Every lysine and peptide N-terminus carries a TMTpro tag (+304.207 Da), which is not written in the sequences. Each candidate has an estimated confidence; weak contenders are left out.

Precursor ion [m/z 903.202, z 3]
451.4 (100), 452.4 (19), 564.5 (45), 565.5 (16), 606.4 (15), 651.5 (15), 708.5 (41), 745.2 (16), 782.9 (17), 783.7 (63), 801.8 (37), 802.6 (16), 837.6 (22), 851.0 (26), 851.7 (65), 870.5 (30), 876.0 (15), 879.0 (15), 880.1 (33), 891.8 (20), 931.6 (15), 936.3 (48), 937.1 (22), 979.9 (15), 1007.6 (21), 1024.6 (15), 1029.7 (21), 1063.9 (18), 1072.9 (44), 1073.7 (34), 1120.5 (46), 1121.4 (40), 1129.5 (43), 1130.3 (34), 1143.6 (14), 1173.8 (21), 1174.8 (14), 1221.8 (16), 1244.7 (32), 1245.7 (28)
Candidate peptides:
* VTNNVVLEAPFLVGIEGSLK (probable, 90%)
Modified residues: only the fixed ones | Elemental formula: C112[13C]14H209N25[15N]4O35 | Intensity explained: 53% | Cleavages seen: 11 of 19 | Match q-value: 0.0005 | Taxon: Homo sapiens | Neutral mass: 2706.584 Da | Residues whose order the peaks leave open: V1-V6, L7-E8, P10-F11, G14-I15
Explained peaks:
451.4  y1
936.3  b15++
564.5  y2
1072.9  b18++
1129.5  b19++
708.5  y4
801.8  b12++
1244.7  b9
1245.7  b9 13C
851.0  b13++
837.6  y5
1007.6  y7
1173.8  b8
452.4  y1 13C
1063.9  b18-H2O++
745.2  b11++
565.5  y2 13C
931.6  b6
651.5  y3
1174.8  b8 13C

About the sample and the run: Sample from Homo sapiens. Experimental condition: strain: HEK293T; material: cultured cells; extract: AHA-labelled newly synthesized proteins, streptavidin enrichment. The enzyme used for digestion was trypsin. Acquisition: CID on Orbitrap Fusion Lumos. Low-resolution MS/MS; allow 0.5 m/z on fragment masses.